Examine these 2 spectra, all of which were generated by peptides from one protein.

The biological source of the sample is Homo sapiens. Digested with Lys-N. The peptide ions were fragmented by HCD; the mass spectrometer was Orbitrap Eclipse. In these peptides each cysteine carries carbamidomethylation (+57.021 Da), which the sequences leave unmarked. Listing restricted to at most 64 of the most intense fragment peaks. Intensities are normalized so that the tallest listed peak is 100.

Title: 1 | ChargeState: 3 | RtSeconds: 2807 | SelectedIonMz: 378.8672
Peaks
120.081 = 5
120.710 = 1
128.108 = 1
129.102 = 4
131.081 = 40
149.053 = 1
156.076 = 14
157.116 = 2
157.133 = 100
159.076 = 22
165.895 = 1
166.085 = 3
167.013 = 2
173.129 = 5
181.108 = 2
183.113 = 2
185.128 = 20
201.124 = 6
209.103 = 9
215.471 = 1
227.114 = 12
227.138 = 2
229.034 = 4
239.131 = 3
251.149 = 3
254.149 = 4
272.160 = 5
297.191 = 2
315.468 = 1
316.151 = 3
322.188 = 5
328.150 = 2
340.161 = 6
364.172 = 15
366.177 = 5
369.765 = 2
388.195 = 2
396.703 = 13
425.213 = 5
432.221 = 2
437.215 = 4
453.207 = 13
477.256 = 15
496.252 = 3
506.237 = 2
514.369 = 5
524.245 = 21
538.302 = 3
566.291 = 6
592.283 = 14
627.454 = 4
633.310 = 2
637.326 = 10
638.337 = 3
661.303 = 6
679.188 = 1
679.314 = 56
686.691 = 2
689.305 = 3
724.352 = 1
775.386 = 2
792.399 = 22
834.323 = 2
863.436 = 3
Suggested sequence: ALSALSDLHAH (99%)
Annotation: [(131.081, "int(SA-CO)"), (156.076, "y1"), (157.133, "a2"), (159.076, "int(SA)"), (173.129, "int(LS-CO)"), (183.113, "int(LS-H2O)"), (185.128, "b2"), (201.124, "int(LS)"), (209.103, "y2-H2O"), (227.114, "y2"), (239.131, "y4(2+)"), (251.149, "int(LH)"), (254.149, "b3-H2O"), (272.160, "b3"), (316.151, "int(LSD)"), (322.188, "int(LHA)"), (340.161, "y6(2+)"), (364.172, "y3"), (366.177, "int(DLH)"), (396.703, "y7(2+)"), (432.221, "y8(2+)"), (437.215, "int(DLHA)"), (453.207, "int(SDLH)"), (477.256, "y4"), (592.283, "y5"), (661.303, "y6-H2O"), (679.314, "y6"), (792.399, "y7"), (863.436, "y8")]

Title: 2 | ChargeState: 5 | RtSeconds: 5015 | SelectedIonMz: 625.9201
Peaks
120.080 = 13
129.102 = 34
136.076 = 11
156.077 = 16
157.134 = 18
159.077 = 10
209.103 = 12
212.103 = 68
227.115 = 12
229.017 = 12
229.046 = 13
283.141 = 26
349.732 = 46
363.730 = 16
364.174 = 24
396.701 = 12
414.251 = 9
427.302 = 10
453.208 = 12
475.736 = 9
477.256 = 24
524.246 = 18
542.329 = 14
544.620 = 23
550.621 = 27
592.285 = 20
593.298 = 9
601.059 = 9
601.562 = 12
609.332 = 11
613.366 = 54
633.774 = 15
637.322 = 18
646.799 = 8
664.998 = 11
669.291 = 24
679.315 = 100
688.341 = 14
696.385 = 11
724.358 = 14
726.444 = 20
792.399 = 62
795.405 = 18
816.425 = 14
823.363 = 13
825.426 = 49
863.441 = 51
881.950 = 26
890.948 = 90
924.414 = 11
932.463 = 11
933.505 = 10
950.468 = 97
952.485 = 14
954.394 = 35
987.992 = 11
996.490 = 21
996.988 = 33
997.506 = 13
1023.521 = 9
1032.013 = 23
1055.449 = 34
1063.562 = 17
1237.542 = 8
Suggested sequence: KKVADALTN[Deamidated]AVAHVDDMPNALSALSDLHAH (85%)
Annotation: [(129.102, "b2(2+)"), (156.077, "y1"), (159.077, "int(SA)"), (209.103, "y2-H2O"), (212.103, "int(PN)"), (227.115, "y2"), (283.141, "int(PNA)"), (363.730, "b7(2+)"), (364.174, "y3"), (396.701, "y7(2+)"), (414.251, "b8(2+)"), (427.302, "b4"), (453.208, "int(SDLH)"), (475.736, "y9(2+)"), (477.256, "y4"), (542.329, "b5"), (550.621, "b16(3+)"), (592.285, "y5"), (613.366, "b6"), (679.315, "y6"), (688.341, "b20(3+)"), (726.444, "b7"), (792.399, "y7"), (816.425, "b24(3+)"), (825.426, "b16(2+)"), (863.441, "y8"), (881.950, "b17-H2O(2+)"), (890.948, "b17(2+)"), (932.463, "y9-H2O"), (950.468, "y9"), (987.992, "b19-NH3(2+)"), (996.490, "b19(2+)"), (996.988, "b19(2+)+i"), (1032.013, "b20(2+)"), (1063.562, "y10")]

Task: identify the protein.
Hemoglobin subunit alpha (HBA1, P69905).

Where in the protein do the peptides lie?
KKVADALTNAVAHVDDMPNALSALSDLHAH (61-90), ALSALSDLHAH (80-90).

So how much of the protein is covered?
30 of 142 residues (21%).